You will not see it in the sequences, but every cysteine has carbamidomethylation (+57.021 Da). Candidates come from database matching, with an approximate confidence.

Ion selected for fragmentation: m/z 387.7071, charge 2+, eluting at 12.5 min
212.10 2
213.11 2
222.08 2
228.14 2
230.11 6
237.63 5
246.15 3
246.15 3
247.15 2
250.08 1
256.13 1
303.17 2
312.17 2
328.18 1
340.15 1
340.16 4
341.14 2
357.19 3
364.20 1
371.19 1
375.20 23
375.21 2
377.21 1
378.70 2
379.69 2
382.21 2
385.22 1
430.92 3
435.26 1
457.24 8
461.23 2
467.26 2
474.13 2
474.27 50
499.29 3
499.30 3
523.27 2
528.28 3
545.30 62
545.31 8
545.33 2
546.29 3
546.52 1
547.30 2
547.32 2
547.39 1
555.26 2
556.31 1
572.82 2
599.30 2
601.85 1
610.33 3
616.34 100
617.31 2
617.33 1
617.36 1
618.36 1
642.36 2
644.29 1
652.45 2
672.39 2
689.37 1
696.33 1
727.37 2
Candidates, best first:
  GTAAVEAR (near certain)
Modified residues: none | Elemental formula: C31H55N11O12 | Mass error: -4.5 ppm | Matched intensity: 72% | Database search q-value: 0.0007 | From protein: Gelsolin-like domain-containing protein (NEF87_004102, A0ABY6HY72) | Protein positions: 51-58 | Precursor neutral mass: 773.400 Da | Residues the ladder does not order: G1-T2, A7-R8
Annotated peaks: y6 = 616.34; y5 = 545.30; y4 = 474.27; y3 = 375.20; y4-NH3 = 457.24; b3 = 230.11; y2 = 246.15; y3-H2O = 357.19; y5-NH3 = 528.28; y6-NH3 = 599.30; b5-H2O = 382.21; b3-H2O = 212.10; parent-H2O++ = 378.70; AAVE internal = 371.19

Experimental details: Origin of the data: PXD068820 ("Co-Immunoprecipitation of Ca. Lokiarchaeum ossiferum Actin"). The biological source of the sample is Candidatus Lokiarchaeum ossiferum. Experimental condition: material: formaldehyde-crosslinked cell lysate; treatment: anti-Lokiactin antibody pull-down; extract: immunoprecipitation, on-bead digest. Peptides were produced with trypsin as the protease. Note that the instrument was timsTOF HT.